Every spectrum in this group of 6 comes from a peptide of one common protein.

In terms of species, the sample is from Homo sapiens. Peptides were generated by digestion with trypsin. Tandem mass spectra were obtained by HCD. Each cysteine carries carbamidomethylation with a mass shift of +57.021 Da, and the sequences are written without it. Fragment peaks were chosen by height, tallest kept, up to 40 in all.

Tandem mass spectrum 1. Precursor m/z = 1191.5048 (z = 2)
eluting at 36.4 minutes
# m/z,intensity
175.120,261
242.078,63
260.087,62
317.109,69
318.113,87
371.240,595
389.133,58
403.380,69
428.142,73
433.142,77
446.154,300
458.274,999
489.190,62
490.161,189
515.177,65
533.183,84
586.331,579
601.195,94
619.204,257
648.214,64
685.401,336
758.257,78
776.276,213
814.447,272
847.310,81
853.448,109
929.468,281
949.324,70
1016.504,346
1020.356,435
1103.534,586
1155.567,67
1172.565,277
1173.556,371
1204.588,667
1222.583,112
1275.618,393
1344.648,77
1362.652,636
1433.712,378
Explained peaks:
mz,ion
175.12,y1
371.24,y3
458.27,y4
586.33,y5
685.40,y6
814.45,y7
929.47,y8
1016.50,y9
1103.53,y10
1204.59,y11
1275.62,y12
1362.65,y13
318.11,b3
433.14,b4
490.16,b5
619.20,b6
949.32,b9
1020.36,b10
1344.65,y13-H2O
601.20,b6-H2O
242.08,internal GSD-H2O
260.09,internal GSD
317.11,internal GSDG
389.13,internal SDGE
Interpretation: [Acetyl]-MGSDGESDQASATSSDEVQSPVR
Confidence in the match: confident

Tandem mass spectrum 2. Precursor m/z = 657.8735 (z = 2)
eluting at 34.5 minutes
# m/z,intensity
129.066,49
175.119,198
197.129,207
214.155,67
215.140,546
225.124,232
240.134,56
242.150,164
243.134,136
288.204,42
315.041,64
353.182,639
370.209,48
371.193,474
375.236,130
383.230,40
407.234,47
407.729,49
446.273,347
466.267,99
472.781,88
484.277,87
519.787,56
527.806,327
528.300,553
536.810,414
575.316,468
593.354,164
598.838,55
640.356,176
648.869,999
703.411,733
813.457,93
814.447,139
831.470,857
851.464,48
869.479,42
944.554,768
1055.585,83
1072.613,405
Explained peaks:
mz,ion
175.12,y1
288.20,y2
375.24,y3
446.27,y4
575.32,y5
703.41,y6
831.47,y7
944.55,y8
472.78,y8^2
1072.61,y9
536.81,y9^2
593.35,y10^2
243.13,b2
371.19,b3
484.28,b4
869.48,b7
813.46,y7-H2O
814.45,y7-NH3
407.23,y7-H2O^2
407.73,y7-NH3^2
1055.59,y9-NH3
527.81,y9-H2O^2
528.30,y9-NH3^2
225.12,b2-H2O
353.18,b3-H2O
466.27,b4-H2O
851.46,b7-H2O
215.14,a2
648.87,p-H2O^2
214.16,internal IQ-CO
242.15,internal IQ
370.21,internal QLQ
Interpretation: EIQLQKEASLR
Confidence in the match: confident

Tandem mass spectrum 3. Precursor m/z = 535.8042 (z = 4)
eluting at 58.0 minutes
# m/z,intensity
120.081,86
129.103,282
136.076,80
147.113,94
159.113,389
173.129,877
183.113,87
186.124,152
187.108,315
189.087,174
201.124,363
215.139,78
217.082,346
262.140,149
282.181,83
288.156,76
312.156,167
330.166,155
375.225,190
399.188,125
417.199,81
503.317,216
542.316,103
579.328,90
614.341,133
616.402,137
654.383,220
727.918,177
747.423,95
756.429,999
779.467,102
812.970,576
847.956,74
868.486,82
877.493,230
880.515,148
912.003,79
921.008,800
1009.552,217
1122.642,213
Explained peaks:
mz,ion
147.11,y1
262.14,y2
375.23,y3
503.32,y4
616.40,y5
779.47,y6
880.52,y7
1009.55,y8
1122.64,y9
654.38,y11^2
727.92,y12^2
756.43,y13^2
812.97,y14^2
542.32,y14^3
877.49,y15^2
921.01,y16^2
614.34,y16^3
187.11,b2
129.10,y1-H2O
747.42,y13-H2O^2
868.49,y15-H2O^2
912.00,y16-H2O^2
282.18,b3-H2O
159.11,a2
173.13,internal SL-CO
183.11,internal SL-H2O
186.12,internal GK
189.09,internal SE-CO
201.12,internal SL
217.08,internal SE
288.16,internal SLS
312.16,internal LSE-H2O
330.17,internal LSE
417.20,internal SLSE
120.08,imm F
136.08,imm Y
Interpretation: VSLSEIGFGKLETYIKLDK
Confidence in the match: confident

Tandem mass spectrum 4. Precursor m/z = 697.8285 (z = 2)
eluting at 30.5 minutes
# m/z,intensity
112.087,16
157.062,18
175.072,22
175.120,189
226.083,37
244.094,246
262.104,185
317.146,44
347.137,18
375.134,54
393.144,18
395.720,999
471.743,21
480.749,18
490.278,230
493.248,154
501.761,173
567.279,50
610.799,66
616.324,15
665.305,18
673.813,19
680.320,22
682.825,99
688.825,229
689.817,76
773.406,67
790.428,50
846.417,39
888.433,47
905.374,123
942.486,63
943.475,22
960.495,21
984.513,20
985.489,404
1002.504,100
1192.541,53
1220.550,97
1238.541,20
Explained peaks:
mz,ion
175.12,y1
490.28,y4
790.43,y7
395.72,y7^2
1002.50,y9
501.76,y9^2
567.28,y10^2
610.80,y11^2
175.07,b2
262.10,b3
393.14,b4
905.37,b9
1220.55,b12
773.41,y7-NH3
888.43,y8-NH3
984.51,y9-H2O
985.49,y9-NH3
493.25,y9-NH3^2
157.06,b2-H2O
244.09,b3-H2O
375.13,b4-H2O
1192.54,a12
688.83,p-H2O^2
112.09,imm R-NH3
Interpretation: SSSMPDSGRPAFR
Confidence in the match: confident

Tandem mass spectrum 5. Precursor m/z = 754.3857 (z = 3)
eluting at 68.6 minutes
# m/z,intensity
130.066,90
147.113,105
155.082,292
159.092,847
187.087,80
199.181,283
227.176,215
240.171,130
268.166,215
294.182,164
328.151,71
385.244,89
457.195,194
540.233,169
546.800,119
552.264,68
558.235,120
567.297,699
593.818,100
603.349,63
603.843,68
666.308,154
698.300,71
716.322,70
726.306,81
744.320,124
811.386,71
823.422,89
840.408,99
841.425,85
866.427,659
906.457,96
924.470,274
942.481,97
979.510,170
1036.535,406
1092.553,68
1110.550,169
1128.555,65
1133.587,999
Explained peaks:
mz,ion
147.11,y1
294.18,y2
552.26,y4
666.31,y5
866.43,y7
979.51,y8
1036.54,y9
1133.59,y10
567.30,y10^2
227.18,b2
385.24,b4
841.43,b8
942.48,b9
1128.56,b10
823.42,b8-H2O
924.47,b9-H2O
1110.55,b10-H2O
199.18,a2
155.08,internal PG
268.17,internal PGI
328.15,internal PTE
457.20,internal PTEE
744.32,internal PTEETW
159.09,imm W
Interpretation: ILGTPTEETWPGILSNEEFK
Confidence in the match: confident

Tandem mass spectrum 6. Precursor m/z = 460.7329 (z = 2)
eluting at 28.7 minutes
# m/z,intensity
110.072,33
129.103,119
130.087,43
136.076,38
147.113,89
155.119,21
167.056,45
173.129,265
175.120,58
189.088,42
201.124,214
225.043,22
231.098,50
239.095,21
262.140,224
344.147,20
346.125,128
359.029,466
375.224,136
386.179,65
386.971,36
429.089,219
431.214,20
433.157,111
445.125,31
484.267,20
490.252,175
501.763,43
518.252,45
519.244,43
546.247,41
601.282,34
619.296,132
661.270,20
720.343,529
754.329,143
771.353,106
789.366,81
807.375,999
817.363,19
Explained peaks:
mz,ion
147.11,y1
262.14,y2
375.22,y3
490.25,y4
619.30,y5
720.34,y6
807.38,y7
201.12,b2
431.21,b4
546.25,b5
129.10,y1-H2O
130.09,y1-NH3
601.28,y5-H2O
789.37,y7-H2O
173.13,a2
189.09,internal ST
231.10,internal TE
344.15,internal DIN[Deamidated]
346.13,internal TED
433.16,internal STED
Interpretation: ISTEDIN[Deamidated]K
Confidence in the match: confident

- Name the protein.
  Cyclin-dependent kinase 16 (CDK16, Q00536).

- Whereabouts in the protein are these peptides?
  MGSDGESDQASATSSDEVQSPVR (76-98), ISTEDINK (109-116), VSLSEIGFGKLETYIKLDK (152-170), ILGTPTEETWPGILSNEEFK (377-396), EIQLQKEASLR (467-477), SSSMPDSGRPAFR (478-490).

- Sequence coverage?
  A total of 94 of 496 residues (19%).